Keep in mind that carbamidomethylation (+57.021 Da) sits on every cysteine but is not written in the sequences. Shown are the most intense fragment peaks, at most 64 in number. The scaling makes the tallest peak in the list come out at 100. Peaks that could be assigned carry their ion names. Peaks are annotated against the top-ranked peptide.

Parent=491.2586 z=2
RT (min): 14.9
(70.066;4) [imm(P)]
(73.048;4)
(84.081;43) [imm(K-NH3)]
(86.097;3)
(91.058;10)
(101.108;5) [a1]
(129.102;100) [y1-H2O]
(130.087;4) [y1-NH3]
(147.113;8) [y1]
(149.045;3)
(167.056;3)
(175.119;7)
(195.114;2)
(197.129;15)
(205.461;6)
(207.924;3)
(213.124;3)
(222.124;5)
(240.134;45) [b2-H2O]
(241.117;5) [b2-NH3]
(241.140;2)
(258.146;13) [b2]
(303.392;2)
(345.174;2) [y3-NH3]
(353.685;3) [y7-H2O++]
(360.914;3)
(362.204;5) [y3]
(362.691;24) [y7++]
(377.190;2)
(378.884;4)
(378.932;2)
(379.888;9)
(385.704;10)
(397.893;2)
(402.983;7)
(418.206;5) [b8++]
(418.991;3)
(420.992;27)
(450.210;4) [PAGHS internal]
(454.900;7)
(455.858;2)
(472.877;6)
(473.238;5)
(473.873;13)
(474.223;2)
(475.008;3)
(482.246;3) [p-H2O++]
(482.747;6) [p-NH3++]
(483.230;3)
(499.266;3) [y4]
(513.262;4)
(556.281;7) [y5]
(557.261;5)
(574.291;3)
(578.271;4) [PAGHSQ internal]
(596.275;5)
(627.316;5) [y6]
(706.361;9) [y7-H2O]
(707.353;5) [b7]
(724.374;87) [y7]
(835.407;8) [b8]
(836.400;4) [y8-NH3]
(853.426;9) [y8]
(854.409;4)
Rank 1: KEPAGHSQK (confidence 0.99)
PTMs: none
Calculated monoisotopic mass: 980.5039 Da
Precursor mass error: -1.3 ppm
Matched intensity: 68%
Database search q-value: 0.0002
Protein match: Protein RRP5 homolog (PDCD11, Q14690)
Position in protein: 620-628
Species: Homo sapiens
Residues whose order the peaks leave open: none

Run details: The biological source of the sample is Homo sapiens. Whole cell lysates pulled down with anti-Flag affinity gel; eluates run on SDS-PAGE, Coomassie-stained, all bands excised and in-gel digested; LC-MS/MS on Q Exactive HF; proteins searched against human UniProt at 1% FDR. The sample: material: cells; extract: anti-Flag immunoprecipitation. Proteins were subjected to digestion with trypsin. The instrument was Q Exactive HF, and the fragmentation method was HCD.